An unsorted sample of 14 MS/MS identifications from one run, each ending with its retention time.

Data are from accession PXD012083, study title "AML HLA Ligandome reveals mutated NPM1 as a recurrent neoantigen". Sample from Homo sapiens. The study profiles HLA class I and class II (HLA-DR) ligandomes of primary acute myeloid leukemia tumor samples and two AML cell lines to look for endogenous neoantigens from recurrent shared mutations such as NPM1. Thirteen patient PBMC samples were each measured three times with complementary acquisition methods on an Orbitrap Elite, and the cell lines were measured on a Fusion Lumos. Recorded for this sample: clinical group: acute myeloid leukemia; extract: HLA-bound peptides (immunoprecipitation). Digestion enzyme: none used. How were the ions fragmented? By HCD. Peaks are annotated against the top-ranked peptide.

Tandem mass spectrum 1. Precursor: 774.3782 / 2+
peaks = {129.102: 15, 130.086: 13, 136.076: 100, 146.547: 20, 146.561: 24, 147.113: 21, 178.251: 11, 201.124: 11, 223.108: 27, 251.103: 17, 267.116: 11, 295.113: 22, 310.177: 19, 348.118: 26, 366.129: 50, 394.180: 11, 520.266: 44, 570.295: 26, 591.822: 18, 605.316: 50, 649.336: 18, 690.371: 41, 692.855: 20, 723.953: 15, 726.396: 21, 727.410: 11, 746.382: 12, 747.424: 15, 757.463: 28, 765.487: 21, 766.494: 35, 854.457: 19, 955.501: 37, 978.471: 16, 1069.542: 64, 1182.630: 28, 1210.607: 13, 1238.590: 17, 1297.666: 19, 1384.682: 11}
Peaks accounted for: y1-H2O 129.102, y1-NH3 130.086, Imm-Y 136.076, y1 147.113, a2 223.108, b2 251.103, y2 310.177, b3-H2O 348.118, b3 366.129, y4 570.295, y9++ 591.822, y10++ 649.336, y11++ 692.855, y5 726.396, y6 854.457, y7 955.501, b8 978.471, y8 1069.542, y9 1182.630, b10 1238.590, y10 1297.666, y11 1384.682
Assignment: YSDLNTQRPYYK
How sure: very high
Not ruled out: none close
RT (min): 61.6

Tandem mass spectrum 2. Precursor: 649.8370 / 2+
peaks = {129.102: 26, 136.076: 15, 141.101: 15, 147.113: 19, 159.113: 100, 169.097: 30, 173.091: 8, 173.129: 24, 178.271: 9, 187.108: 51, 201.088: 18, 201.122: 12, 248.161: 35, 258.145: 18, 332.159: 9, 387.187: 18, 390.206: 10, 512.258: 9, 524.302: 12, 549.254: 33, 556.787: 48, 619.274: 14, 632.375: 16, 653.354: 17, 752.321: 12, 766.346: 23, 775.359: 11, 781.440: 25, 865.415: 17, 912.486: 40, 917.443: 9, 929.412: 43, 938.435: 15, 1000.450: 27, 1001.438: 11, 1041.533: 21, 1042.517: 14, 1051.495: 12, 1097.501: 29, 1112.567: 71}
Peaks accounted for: y1-H2O 129.102, Imm-Y 136.076, y1 147.113, a2 159.113, b2-H2O 169.097, AE-CO internal 173.091, b2 187.108, AE internal 201.088, y2 248.161, b3 258.145, b4 387.187, y8-H2O++ 512.258, y9++ 556.787, y5 653.354, b7 775.359, y6 781.440, y7 912.486, b8 938.435, y8 1041.533, y9 1112.567
Assignment: SVAEMKEYITK
How sure: very high
Not ruled out: none close
RT (min): 53.3

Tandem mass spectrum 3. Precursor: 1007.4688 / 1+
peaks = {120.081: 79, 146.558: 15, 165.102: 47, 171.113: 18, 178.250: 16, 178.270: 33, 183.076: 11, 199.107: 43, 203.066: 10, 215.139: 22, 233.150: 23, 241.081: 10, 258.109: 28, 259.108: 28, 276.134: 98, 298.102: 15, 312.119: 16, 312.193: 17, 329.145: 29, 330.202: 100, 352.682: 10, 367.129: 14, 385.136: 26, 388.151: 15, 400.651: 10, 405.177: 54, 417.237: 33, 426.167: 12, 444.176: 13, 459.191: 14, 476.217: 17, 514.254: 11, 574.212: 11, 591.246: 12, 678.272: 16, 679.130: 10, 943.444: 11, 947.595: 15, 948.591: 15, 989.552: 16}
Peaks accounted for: Imm-F 120.081, PT-CO internal 171.113, PT internal 199.107, DS internal 203.066, y2-H2O 215.139, y2 233.150, QE internal 258.109, b2 276.134, y3-H2O 312.193, QEA internal 329.145, y3 330.202, b3 405.177, y4 417.237, QEAD internal 444.176, b4-NH3 459.191, b4 476.217, y5-H2O 514.254, b5-NH3 574.212, b5 591.246, b6 678.272
Assignment: FQEADSPTL
How sure: very high
Not ruled out: none close
RT (min): 59.9

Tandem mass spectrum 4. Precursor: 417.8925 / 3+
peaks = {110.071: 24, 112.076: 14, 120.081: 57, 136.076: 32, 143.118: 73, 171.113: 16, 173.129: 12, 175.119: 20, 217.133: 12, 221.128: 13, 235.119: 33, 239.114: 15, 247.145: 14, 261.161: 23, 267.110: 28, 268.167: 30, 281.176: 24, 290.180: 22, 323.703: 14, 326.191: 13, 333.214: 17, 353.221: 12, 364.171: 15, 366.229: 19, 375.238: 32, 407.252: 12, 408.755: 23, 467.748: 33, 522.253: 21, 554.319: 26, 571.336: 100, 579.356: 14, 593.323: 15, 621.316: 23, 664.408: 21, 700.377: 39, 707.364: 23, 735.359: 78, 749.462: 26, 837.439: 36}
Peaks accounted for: Imm-H 110.071, Imm-F 120.081, a2 143.118, b2 171.113, y1 175.119, y7++ 467.748, y4 571.336, y5 700.377, y6 837.439
Assignment: AVFPHEPWLR
How sure: very high
Not ruled out: none close
RT (min): 72.4

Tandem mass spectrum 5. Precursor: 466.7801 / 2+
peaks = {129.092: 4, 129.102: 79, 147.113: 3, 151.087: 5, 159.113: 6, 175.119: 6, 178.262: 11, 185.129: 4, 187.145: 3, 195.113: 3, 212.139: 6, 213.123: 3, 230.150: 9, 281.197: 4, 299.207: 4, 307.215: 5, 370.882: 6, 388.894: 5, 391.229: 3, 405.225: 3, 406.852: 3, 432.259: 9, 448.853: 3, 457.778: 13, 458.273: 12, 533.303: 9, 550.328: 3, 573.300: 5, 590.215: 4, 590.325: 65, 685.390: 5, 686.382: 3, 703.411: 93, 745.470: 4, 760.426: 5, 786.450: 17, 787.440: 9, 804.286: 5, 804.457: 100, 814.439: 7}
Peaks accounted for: y1 175.119, b2-H2O 212.139, b2-NH3 213.123, b2 230.150, y4 432.259, precursor-H2O++ 457.778, y5 533.303, y6-NH3 573.300, y6 590.325, y7-NH3 686.382, y7 703.411, y8-H2O 786.450, y8 804.457
Assignment: KTIGTTVGR
How sure: very high
Not ruled out: none close
RT (min): 19.4

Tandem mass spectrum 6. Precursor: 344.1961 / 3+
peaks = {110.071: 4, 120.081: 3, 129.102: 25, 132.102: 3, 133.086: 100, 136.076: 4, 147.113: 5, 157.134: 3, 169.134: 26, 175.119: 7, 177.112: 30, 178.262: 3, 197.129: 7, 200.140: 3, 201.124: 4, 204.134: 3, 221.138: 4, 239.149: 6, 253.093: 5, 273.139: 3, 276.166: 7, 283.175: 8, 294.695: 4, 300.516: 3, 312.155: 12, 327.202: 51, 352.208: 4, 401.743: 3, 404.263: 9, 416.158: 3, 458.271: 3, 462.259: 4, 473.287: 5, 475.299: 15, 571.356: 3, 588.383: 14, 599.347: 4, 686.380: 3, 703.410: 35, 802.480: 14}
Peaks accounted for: y1 175.119, y2 276.166, y5++ 294.695, y8+++ 300.516, PVD internal 312.155, y6++ 352.208, y7++ 401.743, y3 404.263, y4-NH3 458.271, y4 475.299, y5-NH3 571.356, y5 588.383, y6-NH3 686.380, y6 703.410, y7 802.480
Assignment: MPVDIAKTR
How sure: very high
Not ruled out: none close
RT (min): 39.6

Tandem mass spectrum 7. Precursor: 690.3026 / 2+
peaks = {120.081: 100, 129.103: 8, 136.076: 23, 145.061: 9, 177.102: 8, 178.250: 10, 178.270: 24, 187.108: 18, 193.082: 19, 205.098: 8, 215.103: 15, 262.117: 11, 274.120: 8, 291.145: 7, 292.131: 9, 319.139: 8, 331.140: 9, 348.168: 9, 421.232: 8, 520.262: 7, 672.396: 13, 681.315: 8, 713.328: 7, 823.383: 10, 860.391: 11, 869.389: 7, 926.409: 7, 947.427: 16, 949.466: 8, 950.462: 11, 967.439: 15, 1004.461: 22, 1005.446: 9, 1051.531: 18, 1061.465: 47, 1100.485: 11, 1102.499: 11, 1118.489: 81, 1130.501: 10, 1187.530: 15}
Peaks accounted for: Imm-F 120.081, Imm-Y 136.076, GS internal 145.061, GF-CO internal 177.102, y2 193.082, GF internal 205.098, b3 262.117, GSF-H2O internal 274.120, a4 291.145, GSF internal 292.131, b4 319.139, y7 713.328, b9 823.383, y8 860.391, y9 947.427, b11 967.439, y10 1004.461, y11 1061.465, y12-H2O 1100.485, y12 1118.489, b12 1130.501, b13 1187.530
Assignment: GGFGGGSFRGSYGSS
How sure: very high
Not ruled out: none close
RT (min): 54.3

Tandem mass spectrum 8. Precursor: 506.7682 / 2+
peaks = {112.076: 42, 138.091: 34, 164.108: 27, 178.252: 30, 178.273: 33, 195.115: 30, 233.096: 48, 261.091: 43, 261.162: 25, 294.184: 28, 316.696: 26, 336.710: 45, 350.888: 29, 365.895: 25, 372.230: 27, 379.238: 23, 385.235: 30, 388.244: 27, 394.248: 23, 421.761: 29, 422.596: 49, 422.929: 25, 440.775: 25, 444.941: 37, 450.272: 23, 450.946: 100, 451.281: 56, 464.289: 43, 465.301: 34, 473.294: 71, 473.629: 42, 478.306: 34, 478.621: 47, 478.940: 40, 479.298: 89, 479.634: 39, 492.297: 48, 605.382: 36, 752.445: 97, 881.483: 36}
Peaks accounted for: a2 233.096, b2 261.091, y4 492.297, y5 605.382, y6 752.445, y7 881.483
Assignment: MEFLARVF
How sure: very high
Not ruled out: none close
RT (min): 94.4

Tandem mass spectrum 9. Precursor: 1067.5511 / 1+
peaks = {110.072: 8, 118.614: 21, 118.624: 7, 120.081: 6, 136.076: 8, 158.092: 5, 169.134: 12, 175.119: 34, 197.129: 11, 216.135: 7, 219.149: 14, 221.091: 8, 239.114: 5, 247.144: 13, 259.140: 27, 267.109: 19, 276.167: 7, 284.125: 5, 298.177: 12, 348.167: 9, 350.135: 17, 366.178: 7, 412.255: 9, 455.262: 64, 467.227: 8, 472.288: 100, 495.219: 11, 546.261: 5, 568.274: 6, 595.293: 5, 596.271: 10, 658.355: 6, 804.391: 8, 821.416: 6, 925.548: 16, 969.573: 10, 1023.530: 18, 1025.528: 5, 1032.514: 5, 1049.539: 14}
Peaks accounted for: Imm-F 120.081, Imm-Y 136.076, PV-CO internal 169.134, y1 175.119, PV internal 197.129, a2 219.149, YG internal 221.091, b2 247.144, y2 276.167, GEP internal 284.125, PVT internal 298.177, YGE internal 350.135, y4-NH3 455.262, b4 467.227, y4 472.288, a5 568.274, b5 596.271, y6 658.355, y7-NH3 804.391, y7 821.416, precursor-H2O 1049.539
Assignment: FVYGEPVTR
How sure: very high
Not ruled out: none close
RT (min): 51.7

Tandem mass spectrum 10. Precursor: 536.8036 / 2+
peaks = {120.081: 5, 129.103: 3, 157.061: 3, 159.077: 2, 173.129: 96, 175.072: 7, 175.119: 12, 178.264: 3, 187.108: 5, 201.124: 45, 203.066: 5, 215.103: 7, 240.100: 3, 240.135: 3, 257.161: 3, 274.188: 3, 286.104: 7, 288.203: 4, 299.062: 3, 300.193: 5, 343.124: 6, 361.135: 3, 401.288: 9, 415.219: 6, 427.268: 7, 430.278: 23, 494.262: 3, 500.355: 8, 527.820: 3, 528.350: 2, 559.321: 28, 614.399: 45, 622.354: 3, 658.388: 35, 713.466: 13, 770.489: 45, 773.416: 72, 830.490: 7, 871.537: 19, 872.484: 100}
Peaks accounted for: a2 173.129, y1 175.119, VD-CO internal 187.108, b2 201.124, VD internal 215.103, y2-NH3 257.161, y2 274.188, b3 300.193, b4 415.219, y4 430.278, y5 559.321, y6 658.388, y7 773.416, y8 872.484
Assignment: SIVDVEGVVR
How sure: very high
Not ruled out: none close
RT (min): 65.6

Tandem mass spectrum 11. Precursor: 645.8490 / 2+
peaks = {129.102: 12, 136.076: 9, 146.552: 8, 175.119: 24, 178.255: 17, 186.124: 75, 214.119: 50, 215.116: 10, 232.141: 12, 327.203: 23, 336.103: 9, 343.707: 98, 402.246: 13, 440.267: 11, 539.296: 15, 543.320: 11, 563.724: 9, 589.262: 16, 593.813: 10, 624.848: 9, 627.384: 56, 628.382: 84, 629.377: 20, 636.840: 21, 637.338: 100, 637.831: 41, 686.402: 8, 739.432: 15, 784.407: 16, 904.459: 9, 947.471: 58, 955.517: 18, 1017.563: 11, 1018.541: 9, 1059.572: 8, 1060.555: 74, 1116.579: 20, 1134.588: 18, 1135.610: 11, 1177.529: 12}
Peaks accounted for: Imm-Y 136.076, y1 175.119, a2 186.124, b2 214.119, y2-NH3 215.116, y2 232.141, b3 327.203, y6++ 343.707, y4 402.246, y9++ 539.296, precursor-H2O++ 636.840, precursor-NH3++ 637.338, y6 686.402, y7-NH3 784.407, y8-NH3 947.471, b9 1059.572, y9-NH3 1060.555, b10 1116.579
Assignment: NVLYDRQGIGR
How sure: very high
Not ruled out: none close
RT (min): 44.8

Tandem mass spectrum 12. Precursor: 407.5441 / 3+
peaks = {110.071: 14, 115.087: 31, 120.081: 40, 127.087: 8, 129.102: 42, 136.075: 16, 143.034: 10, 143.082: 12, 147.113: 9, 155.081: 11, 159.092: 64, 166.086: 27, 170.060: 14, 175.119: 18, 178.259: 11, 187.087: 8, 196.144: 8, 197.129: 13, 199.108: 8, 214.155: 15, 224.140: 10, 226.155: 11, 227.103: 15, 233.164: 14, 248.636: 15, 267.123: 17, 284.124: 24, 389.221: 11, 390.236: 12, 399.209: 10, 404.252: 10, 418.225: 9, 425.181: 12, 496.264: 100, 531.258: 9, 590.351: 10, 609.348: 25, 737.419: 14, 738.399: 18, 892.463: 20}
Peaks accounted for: Imm-H 110.071, a2 115.087, GP-CO internal 127.087, b2 143.082, GP internal 155.081, Imm-W 159.092, y1 175.119, PE-CO internal 199.108, PE internal 227.103, y4++ 248.636, GPE internal 284.124, y3 399.209, y7++ 418.225, y4 496.264, y9-NH3++ 531.258, y5 609.348, y8 892.463
Assignment: AAWGPELPSHR
How sure: very high
Not ruled out: none close
RT (min): 54.4

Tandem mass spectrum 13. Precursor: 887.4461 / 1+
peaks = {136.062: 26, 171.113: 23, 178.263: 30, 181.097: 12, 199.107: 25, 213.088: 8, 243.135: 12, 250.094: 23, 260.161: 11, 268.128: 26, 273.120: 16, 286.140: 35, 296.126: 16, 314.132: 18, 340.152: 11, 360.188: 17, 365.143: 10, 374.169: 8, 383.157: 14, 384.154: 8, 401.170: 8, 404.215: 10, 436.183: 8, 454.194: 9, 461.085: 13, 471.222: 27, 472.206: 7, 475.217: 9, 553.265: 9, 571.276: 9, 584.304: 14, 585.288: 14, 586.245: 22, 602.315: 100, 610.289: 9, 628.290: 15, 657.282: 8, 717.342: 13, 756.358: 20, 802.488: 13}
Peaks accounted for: b2 171.113, PT-H2O internal 181.097, PT internal 199.107, DP internal 213.088, y2 260.161, SGQ internal 273.120, b3 286.140, DPT-H2O internal 296.126, DPT internal 314.132, TSGQ internal 374.169, DPTS internal 401.170, y4 404.215, PTSGQ internal 471.222, b6-H2O 553.265, b6 571.276, y6-H2O 584.304, y6-NH3 585.288, y6 602.315, b7-H2O 610.289, b7 628.290, y7 717.342, b8 756.358
Assignment: AVDPTSGQL
How sure: very high
Not ruled out: none close
RT (min): 49.7

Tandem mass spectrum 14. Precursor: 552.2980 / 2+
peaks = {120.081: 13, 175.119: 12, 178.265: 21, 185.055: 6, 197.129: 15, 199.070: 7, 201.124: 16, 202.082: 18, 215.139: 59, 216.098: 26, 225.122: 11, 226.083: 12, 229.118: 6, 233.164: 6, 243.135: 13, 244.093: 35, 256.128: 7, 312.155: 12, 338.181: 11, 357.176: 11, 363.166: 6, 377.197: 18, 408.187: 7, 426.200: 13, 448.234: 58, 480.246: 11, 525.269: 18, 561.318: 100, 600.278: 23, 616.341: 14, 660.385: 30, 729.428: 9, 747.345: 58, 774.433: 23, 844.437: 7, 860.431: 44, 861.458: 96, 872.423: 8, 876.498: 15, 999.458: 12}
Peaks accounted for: y1 175.119, LS internal 201.124, SN internal 202.082, a2 215.139, b2-H2O 225.122, b2 243.135, b3-H2O 312.155, y3 377.197, b4-H2O 426.200, y4 448.234, b5-H2O 525.269, y5 561.318, y6 660.385, y7 774.433, y8-NH3 844.437, y8 861.458
Assignment: ELSNVLAAMR
How sure: very high
Not ruled out: none close
Probably mixed in: NEIFFDRY [z=2] - b2 244.093, y2 338.181, b3 357.176, y4 600.278, y5 747.345, y6 860.431
RT (min): 77.6